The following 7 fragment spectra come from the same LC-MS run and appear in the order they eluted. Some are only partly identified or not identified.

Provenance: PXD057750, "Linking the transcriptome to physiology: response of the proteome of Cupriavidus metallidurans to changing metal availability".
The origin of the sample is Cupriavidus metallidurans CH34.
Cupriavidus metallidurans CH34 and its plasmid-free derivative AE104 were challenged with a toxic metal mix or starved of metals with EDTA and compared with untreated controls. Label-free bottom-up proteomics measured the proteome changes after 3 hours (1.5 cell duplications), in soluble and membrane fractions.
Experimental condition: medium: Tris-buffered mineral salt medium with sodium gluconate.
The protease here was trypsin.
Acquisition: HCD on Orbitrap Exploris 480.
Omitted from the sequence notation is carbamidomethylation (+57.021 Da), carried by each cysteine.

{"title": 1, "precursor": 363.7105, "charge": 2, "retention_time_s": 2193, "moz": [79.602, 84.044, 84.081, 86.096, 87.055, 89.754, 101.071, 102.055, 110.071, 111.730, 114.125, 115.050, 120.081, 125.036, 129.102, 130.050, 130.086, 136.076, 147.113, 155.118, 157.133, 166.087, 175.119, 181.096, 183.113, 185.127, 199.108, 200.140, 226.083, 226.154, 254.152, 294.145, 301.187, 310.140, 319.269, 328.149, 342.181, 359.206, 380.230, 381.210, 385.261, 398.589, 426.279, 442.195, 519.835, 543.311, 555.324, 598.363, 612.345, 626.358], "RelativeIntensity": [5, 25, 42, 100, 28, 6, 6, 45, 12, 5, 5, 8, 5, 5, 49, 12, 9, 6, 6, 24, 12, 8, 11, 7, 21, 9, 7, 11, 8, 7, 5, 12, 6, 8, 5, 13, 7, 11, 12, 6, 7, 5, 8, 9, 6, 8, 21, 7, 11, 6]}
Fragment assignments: no assignments
What it could be: no reliable match
Observed mass: 725.406 Da

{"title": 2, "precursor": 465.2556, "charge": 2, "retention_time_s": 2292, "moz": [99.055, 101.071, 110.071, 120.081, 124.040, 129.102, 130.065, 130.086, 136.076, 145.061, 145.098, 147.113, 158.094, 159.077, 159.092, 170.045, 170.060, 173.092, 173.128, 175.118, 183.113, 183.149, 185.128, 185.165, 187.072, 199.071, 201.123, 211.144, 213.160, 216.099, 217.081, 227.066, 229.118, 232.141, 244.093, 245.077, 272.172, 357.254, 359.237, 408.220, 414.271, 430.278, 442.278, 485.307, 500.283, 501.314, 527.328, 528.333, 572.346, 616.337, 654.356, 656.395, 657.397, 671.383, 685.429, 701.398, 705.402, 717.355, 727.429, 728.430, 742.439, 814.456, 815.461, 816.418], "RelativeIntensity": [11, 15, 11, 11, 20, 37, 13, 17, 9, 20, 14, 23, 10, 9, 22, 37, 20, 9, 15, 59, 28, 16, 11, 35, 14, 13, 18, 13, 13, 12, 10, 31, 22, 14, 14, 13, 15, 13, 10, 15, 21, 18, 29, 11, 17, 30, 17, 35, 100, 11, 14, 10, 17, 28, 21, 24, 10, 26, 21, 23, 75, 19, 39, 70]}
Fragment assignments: no assignments
What it could be: unassigned
Observed mass: 928.497 Da

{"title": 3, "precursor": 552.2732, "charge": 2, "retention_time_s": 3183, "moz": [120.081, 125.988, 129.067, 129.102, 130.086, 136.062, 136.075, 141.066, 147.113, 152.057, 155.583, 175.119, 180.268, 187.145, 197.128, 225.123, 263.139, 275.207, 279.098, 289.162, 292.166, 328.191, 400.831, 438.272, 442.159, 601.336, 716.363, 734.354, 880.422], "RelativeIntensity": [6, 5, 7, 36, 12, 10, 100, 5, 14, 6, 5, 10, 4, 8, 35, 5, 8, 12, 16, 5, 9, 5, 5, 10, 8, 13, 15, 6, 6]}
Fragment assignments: y1-H2O+ at 129.10, y1-NH3+ at 130.09, imm(Y) at 136.08, y1+ at 147.11, a2+ at 197.13, b2+ at 225.12, y2+ at 275.21, int. YD at 279.10, int. YK at 292.17, y3+ at 438.27, int. YDY at 442.16, y4+ at 601.34, y5+ at 716.36
What it could be:
  (pyro)-QIYDYYKK - 0.98
Formula: C54H74N10O15
Precursor mass error: -1.5 ppm
Explained intensity: 74%
Observed mass: 1102.532 Da

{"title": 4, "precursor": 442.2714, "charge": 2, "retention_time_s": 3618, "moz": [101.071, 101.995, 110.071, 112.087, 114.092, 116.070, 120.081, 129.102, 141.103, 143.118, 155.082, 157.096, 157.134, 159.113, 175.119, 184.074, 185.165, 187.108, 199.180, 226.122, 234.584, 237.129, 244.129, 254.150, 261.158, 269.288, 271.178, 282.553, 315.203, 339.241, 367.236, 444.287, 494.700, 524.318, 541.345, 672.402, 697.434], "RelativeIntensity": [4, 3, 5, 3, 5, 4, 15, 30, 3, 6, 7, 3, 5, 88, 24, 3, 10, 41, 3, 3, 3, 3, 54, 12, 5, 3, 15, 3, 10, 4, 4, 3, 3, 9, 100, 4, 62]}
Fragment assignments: imm(R-NH3) at 112.09, int. VG-CO at 129.10, int. PG at 155.08, int. VG at 157.10, a2+ at 159.11, y1+ at 175.12, b2+ at 187.11, b3+ at 244.13, int. GVP at 254.15, y5++ at 271.18, int. PGVL at 367.24, y5-NH3+ at 524.32, y5+ at 541.35, y7+ at 697.43
What it could be:
  SVGVPGVLR - 0.80
  other - 0.20
Observed mass: 882.528 Da

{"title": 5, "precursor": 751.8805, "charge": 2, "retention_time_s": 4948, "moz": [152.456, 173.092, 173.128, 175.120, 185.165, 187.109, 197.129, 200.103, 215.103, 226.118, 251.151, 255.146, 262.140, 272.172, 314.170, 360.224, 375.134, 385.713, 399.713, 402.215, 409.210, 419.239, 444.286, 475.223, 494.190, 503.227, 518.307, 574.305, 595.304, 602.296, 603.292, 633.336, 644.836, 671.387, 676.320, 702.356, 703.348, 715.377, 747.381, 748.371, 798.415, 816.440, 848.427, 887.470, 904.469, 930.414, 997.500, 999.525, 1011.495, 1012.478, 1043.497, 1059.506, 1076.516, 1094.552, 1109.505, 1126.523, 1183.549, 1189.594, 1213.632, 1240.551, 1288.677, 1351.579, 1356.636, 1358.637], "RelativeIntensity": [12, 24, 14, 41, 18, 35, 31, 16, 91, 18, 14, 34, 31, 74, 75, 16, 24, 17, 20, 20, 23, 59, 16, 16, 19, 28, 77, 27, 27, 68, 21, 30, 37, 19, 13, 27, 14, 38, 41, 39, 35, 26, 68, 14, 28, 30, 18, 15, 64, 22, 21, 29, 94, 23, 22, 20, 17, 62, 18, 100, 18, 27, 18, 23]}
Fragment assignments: no assignments
What it could be: unidentified
Observed mass: 1501.746 Da
Seems to contain ions of: KCDVVLTAQGGDYTNDVFPR (3+, m/z 752.36): y1+ at 175.12, y2+ at 272.17, y3+ at 419.24, b4+ at 503.23, y4+ at 518.31, b5+ at 602.30, y5+ at 633.34, b6+ at 715.38, y6+ at 747.38, y7+ at 848.43, b8+ at 887.47, y8+ at 1011.50, y9+ at 1126.52, y11+ at 1240.55

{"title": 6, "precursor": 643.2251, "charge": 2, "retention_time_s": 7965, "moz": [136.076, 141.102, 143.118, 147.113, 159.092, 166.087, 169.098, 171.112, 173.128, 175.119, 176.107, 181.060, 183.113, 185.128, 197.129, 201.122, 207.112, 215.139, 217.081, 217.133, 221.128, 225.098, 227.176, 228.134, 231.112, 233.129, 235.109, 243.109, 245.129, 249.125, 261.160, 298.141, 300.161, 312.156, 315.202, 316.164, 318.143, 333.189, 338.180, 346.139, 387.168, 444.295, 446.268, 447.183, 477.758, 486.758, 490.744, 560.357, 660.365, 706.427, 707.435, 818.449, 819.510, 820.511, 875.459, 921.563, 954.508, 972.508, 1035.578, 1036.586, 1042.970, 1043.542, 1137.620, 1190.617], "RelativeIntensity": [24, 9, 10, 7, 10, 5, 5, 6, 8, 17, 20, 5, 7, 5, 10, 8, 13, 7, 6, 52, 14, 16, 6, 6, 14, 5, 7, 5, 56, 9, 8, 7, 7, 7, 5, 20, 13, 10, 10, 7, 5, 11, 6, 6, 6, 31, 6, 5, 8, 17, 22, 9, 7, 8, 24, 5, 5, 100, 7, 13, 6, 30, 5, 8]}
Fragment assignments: no assignments
What it could be: not identified
Observed mass: 1284.436 Da

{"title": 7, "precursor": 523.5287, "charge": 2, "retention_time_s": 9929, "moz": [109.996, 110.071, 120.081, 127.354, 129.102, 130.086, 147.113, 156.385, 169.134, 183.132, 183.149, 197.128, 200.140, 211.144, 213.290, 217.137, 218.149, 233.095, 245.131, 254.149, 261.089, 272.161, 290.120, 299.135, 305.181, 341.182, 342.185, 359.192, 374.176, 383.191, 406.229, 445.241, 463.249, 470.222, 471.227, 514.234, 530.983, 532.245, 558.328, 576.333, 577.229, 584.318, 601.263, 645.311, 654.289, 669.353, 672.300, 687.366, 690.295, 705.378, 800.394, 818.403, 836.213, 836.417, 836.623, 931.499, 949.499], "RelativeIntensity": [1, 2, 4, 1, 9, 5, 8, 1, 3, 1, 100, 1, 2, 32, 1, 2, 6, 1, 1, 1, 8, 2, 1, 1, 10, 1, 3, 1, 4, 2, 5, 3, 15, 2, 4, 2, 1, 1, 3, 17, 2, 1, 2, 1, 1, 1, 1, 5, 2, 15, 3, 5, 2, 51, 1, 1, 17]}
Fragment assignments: no assignments
What it could be: not identified
Observed mass: 1045.043 Da